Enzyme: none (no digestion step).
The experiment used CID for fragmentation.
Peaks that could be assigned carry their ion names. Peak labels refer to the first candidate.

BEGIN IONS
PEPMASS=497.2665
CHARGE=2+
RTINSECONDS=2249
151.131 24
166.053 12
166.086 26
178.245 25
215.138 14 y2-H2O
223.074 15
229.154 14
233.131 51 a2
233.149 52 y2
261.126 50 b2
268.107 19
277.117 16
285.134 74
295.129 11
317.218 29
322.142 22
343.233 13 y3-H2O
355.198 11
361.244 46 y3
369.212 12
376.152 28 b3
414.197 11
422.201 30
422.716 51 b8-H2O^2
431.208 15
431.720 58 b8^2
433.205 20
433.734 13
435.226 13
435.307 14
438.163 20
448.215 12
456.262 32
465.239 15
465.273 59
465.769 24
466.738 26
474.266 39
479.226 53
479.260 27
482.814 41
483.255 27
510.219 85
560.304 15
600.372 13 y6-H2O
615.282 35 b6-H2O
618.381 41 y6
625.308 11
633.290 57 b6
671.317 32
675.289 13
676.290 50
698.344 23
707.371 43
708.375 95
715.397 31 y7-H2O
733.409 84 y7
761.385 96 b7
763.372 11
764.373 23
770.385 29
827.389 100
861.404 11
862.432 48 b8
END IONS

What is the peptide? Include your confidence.
#1 M[+15.9949]LDGTVKTI | high
Likely also present: FHFAGDGKL, 2+, precursor 496.25. Ions: b2 285.134, y3 317.218, y6 560.304, b6 675.289, y7 707.371